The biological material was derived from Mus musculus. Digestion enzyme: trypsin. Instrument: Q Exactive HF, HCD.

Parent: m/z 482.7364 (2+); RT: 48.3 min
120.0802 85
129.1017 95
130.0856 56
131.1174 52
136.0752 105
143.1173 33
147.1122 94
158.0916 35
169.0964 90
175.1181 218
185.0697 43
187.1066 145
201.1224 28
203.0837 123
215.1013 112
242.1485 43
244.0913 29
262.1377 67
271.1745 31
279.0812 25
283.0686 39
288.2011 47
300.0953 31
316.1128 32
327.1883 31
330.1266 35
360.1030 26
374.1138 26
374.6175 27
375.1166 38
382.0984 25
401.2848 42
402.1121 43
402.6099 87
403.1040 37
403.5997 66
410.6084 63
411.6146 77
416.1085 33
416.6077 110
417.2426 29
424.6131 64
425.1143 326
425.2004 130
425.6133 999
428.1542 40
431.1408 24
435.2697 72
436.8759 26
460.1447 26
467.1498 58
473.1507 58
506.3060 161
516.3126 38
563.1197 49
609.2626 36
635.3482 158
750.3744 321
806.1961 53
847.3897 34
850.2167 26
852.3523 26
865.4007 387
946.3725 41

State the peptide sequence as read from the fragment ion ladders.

Precursor m/z 482.7364 at 2+ works out to 963.458 Da neutral mass.

y ladder (C-terminus first), start = water + proton (19.018):
y1 175.1181: +156.1003 = R
y2 288.2011: +113.0830 = L/I
y3 435.2697: +147.0686 = F
y4 506.3060: +71.0363 = A
y5 635.3482: +129.0422 = E
y6 750.3744: +115.0262 = D
y7 865.4007: +115.0263 = D
Delta (MH+ - last y): 99.06 = V

b series read N-terminus first; origin at a proton (1.007):
b2 215.1013: +214.0940 = maybe D + V; order not shown
b3 330.1266: +115.0253 = D

VDDEAFIR is the matched peptide, and its calculated mass is 963.466 Da. The ladders do not distinguish L from I.

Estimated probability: 99%
Fragment annotation:
175.1181  y1
288.2011  y2
435.2697  y3
506.3060  y4
635.3482  y5
750.3744  y6
865.4007  y7
215.1013  b2
330.1266  b3
158.0916  y1-NH3
271.1745  y2-NH3
847.3897  y7-H2O
187.1066  a2
316.1128  internal DEA
360.1030  internal DDE
431.1408  internal DDEA
120.0802  imm. F